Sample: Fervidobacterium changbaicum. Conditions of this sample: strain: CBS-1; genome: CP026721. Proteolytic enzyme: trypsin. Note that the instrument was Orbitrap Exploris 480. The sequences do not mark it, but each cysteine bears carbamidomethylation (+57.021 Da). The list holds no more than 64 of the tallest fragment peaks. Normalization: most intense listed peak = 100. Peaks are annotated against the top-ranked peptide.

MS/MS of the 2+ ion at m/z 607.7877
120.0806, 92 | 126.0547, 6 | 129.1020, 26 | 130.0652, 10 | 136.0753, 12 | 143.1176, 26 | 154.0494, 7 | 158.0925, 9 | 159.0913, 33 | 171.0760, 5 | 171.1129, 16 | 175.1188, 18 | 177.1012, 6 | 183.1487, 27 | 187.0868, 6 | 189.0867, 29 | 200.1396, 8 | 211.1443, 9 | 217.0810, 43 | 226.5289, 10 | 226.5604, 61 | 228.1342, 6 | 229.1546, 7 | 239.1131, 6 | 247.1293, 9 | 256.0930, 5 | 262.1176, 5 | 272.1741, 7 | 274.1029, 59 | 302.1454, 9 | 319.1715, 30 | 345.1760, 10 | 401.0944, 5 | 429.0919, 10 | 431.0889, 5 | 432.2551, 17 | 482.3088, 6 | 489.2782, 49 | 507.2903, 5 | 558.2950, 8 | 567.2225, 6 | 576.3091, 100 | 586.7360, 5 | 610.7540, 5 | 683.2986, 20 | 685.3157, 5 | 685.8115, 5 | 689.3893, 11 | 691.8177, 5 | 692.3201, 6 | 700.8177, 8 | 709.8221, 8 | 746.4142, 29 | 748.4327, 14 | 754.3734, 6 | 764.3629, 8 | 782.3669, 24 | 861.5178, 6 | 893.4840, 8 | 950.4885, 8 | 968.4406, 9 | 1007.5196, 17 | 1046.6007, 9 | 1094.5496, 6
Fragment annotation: y2 = 247.1293; b2 = 239.1131; b6 = 683.2986; b7 = 782.3669; b8 = 968.4406; b7-H2O = 764.3629; a7 = 754.3734; imm(W) = 159.0913
Peptide: THDTLDVWID
How sure: 60%
Observed mass: 1213.561 Da